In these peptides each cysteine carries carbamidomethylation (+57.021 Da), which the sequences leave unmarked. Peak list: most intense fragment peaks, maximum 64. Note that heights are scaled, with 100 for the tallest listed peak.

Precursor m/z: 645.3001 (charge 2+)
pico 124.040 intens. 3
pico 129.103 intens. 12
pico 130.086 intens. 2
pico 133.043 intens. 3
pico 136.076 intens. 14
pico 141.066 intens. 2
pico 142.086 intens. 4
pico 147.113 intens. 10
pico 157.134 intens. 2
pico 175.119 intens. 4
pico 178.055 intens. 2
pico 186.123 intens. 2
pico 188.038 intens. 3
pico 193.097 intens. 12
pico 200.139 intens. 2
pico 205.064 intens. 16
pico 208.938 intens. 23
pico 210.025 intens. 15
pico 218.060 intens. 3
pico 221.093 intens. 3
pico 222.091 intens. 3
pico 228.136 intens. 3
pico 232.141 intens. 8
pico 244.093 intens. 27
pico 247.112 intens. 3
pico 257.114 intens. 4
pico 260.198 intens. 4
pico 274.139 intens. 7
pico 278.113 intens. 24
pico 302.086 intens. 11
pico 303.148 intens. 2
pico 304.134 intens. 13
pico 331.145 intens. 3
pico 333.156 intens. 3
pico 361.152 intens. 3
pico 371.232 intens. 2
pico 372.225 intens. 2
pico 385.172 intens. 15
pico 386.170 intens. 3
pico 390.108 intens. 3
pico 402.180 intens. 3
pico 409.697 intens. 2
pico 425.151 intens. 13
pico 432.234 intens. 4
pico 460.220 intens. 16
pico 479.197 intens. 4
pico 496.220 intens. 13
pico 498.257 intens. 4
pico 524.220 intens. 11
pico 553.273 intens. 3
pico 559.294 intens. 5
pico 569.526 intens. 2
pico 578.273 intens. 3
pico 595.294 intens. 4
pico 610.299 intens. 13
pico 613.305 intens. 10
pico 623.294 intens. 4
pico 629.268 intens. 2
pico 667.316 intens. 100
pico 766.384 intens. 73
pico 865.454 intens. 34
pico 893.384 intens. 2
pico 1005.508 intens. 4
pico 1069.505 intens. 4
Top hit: GYGM[Oxidation]VVGGGTYGR
How sure: high
Mass error: -1.1 ppm | Intensity explained: 66% | Cleavages seen: 9 of 12 | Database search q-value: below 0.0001 | Neutral mass: 1288.586 Da
Annotation:
pico 124.040 intens. 3 = none
pico 129.103 intens. 12 = none
pico 130.086 intens. 2 = none
pico 133.043 intens. 3 = none
pico 136.076 intens. 14 = imm Y
pico 141.066 intens. 2 = none
pico 142.086 intens. 4 = none
pico 147.113 intens. 10 = none
pico 157.134 intens. 2 = none
pico 175.119 intens. 4 = y_1
pico 178.055 intens. 2 = none
pico 186.123 intens. 2 = none
pico 188.038 intens. 3 = none
pico 193.097 intens. 12 = a_2
pico 200.139 intens. 2 = none
pico 205.064 intens. 16 = int. GM[Oxidation]
pico 208.938 intens. 23 = none
pico 210.025 intens. 15 = none
pico 218.060 intens. 3 = none
pico 221.093 intens. 3 = b_2
pico 222.091 intens. 3 = none
pico 228.136 intens. 3 = none
pico 232.141 intens. 8 = y_2
pico 244.093 intens. 27 = none
pico 247.112 intens. 3 = int. M[Oxidation]V
pico 257.114 intens. 4 = none
pico 260.198 intens. 4 = none
pico 274.139 intens. 7 = none
pico 278.113 intens. 24 = b_3
pico 302.086 intens. 11 = none
pico 303.148 intens. 2 = none
pico 304.134 intens. 13 = int. GM[Oxidation]V
pico 331.145 intens. 3 = none
pico 333.156 intens. 3 = none
pico 361.152 intens. 3 = b_4-CH4SO
pico 371.232 intens. 2 = none
pico 372.225 intens. 2 = none
pico 385.172 intens. 15 = none
pico 386.170 intens. 3 = none
pico 390.108 intens. 3 = none
pico 402.180 intens. 3 = none
pico 409.697 intens. 2 = none
pico 425.151 intens. 13 = b_4
pico 432.234 intens. 4 = none
pico 460.220 intens. 16 = b_5-CH4SO
pico 479.197 intens. 4 = none
pico 496.220 intens. 13 = a_5
pico 498.257 intens. 4 = none
pico 524.220 intens. 11 = b_5
pico 553.273 intens. 3 = y_5
pico 559.294 intens. 5 = none
pico 569.526 intens. 2 = none
pico 578.273 intens. 3 = none
pico 595.294 intens. 4 = a_6
pico 610.299 intens. 13 = y_6
pico 613.305 intens. 10 = precursor-CH4SO²⁺
pico 623.294 intens. 4 = b_6
pico 629.268 intens. 2 = none
pico 667.316 intens. 100 = y_7
pico 766.384 intens. 73 = y_8
pico 865.454 intens. 34 = y_9
pico 893.384 intens. 2 = none
pico 1005.508 intens. 4 = y_11-CH4SO
pico 1069.505 intens. 4 = y_11

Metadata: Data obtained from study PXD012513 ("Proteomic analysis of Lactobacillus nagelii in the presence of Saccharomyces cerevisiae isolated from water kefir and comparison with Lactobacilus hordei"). Sample details: organism: Liquorilactobacillus hordei; strain: TMW 1.1822; material: whole culture cells; treatment: none (single culture); time: 10 hour; medium: water kefir medium. Peptides were produced with trypsin as the protease. Note that the data were acquired on Q Exactive HF with HCD fragmentation.